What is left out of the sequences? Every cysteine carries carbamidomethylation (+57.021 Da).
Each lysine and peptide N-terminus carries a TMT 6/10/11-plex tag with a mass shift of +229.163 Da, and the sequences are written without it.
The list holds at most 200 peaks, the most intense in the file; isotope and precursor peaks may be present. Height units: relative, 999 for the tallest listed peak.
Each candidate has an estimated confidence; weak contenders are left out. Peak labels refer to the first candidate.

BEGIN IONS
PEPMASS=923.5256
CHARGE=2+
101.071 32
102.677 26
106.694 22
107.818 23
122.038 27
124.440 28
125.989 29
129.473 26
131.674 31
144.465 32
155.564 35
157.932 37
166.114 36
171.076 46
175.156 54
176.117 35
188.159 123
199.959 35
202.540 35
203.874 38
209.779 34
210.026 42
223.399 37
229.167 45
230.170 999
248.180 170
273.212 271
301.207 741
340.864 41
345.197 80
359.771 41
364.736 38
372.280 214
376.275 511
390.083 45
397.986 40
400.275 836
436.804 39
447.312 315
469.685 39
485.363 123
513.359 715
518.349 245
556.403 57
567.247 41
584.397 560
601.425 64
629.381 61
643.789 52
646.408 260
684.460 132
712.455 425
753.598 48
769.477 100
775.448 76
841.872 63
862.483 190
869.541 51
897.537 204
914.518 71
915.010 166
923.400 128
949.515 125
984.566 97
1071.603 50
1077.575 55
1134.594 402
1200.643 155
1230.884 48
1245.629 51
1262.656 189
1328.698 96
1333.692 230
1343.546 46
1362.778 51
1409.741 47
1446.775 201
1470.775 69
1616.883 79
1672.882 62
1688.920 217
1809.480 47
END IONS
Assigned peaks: intact tag = 230.170 | b2 = 400.275 | b1 = 301.207 | b3 = 513.359 | b4 = 584.397 | y1 = 376.275 | b5 = 712.455 | y9 = 1134.594 | y2 = 447.312 | a1 = 273.212 | y4 = 646.408 | y3 = 518.349 | y11 = 1333.692 | a2 = 372.280 | b7 = 897.537 | y12 = 1446.775 | y6 = 862.483 | y10 = 1262.656 | parent-NH3++ = 915.010 | b10 = 1200.643 | a5 = 684.460 | y7 = 949.515 | a3 = 485.363 | b6 = 769.477 | b8 = 984.566 | b11 = 1328.698 | y5 = 775.448 | parent-H2O++ = 914.518 | b13 = 1470.775 | y4-NH3 = 629.381 | a4 = 556.403 | y8 = 1077.575 | a7 = 869.541 | y10-NH3 = 1245.629 | b9 = 1071.603 | imm. Q = 101.071
Proposed sequence: AVLAQGQSSEQAAK
Confidence: near certain, 99%
Lower-ranked matches: n/a
PTMs: only the fixed ones | Chemical formula: C73[13C]8H138N20[15N]2O26 | Monoisotopic mass: 1845.0362 Da | Error: +0.3 ppm | Share of listed intensity explained: 79% | Bond coverage: 13 of 13 | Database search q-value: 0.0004 | Protein: Protein deacetylase HDAC6 (Hdac6, Q9Z2V5) | Protein positions: 902-915 | Measured neutral mass: 1845.037 Da | Residues whose order the peaks leave open: none

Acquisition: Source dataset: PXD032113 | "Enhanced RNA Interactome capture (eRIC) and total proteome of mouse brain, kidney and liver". The sample was sourced from Mus musculus. Experimental condition: strain: C57BL/6J; genotype: wild type. Peptides were produced with trypsin as the protease. What were the spectra measured on? Orbitrap Fusion Lumos.